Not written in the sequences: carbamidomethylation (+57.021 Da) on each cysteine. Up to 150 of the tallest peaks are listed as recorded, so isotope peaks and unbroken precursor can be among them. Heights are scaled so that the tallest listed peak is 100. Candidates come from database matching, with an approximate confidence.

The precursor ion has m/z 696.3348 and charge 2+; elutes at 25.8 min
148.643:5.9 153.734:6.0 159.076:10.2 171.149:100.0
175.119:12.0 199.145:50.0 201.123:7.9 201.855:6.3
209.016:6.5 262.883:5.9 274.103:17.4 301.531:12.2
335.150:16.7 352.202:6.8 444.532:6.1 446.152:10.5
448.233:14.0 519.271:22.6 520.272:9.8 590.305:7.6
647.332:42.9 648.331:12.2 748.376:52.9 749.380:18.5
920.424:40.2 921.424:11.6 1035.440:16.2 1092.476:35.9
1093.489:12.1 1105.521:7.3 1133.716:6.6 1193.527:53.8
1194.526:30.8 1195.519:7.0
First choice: VVTGDGDTGAALCR
Confidence in the match: high
Mods: only the fixed ones | Chemical formula: C55H94N18O22S | Mass error: +2.8 ppm | Observed mass: 1390.655 Da | Stretches of unproven order: G6-D7
Fragment ions:
171.149: a(2)
1193.527: y(12)
748.376: y(7)
199.145: b(2)
647.332: y(6)
920.424: y(9)
1092.476: y(11)
1194.526: y(12) M+1
519.271: y(4)
749.380: y(7) M+1
274.103: internal TGD
335.150: y(2)
1035.440: y(10)
448.233: y(3)
648.331: y(6) M+1
1093.489: y(11) M+1
175.119: y(1)
921.424: y(9) M+1
159.076: internal TG
520.272: y(4) M+1
201.123: internal VT
590.305: y(5)

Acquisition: The sample originates from Streptomyces peucetius subsp. caesius. The protein sample was treated with trypsin for digestion. Fragmentation: HCD; instrument: Q Exactive HF.